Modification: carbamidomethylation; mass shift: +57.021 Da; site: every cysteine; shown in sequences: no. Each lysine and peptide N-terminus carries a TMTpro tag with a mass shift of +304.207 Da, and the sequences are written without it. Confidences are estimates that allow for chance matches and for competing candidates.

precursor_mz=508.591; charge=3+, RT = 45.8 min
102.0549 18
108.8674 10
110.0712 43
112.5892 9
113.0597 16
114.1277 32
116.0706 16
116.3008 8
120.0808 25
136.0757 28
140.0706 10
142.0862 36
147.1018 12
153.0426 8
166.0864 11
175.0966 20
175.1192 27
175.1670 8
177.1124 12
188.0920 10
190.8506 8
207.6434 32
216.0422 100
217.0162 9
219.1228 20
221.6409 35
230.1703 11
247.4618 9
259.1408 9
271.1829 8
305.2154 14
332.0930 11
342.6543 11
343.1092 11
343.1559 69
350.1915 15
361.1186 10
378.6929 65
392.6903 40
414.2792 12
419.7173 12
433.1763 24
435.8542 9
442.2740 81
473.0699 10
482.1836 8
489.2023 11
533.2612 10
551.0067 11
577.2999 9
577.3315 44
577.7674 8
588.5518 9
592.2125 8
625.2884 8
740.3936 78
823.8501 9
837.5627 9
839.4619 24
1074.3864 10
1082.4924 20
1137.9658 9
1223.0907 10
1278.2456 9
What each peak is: {"y1": 175.1192, "y5": 577.3315, "y6": 740.3936, "y7": 839.4619, "y8": 1082.4924, "b1": 442.2740, "b1++": 221.6409, "b2++": 343.1559, "b3++": 392.6903, "y2-NH3": 259.1408, "a1": 414.2792, "imm H": 110.0712, "imm Y": 136.0757, "imm Y(ph)": 216.0422, "cleaved tag": 305.2154}
Possible sequences:
1. HY(+79.97)VYSTLTR [0.99]
PTMs: phosphorylation on Y2
Molecular formula: C60[13C]7H104N15[15N]2O21P
Calculated mass: 1522.7506 Da
Bonds covered: 5 of 8
Protein: Protein FAM83B (FAM83B, Q5T0W9)
Residues: 682-690
Species: Homo sapiens

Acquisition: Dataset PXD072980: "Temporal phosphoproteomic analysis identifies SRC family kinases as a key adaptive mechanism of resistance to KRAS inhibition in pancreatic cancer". The biological source of the sample is Homo sapiens. Digestion protease: trypsin. Mass spectrometer: Orbitrap Exploris 480. Fragmentation method: HCD.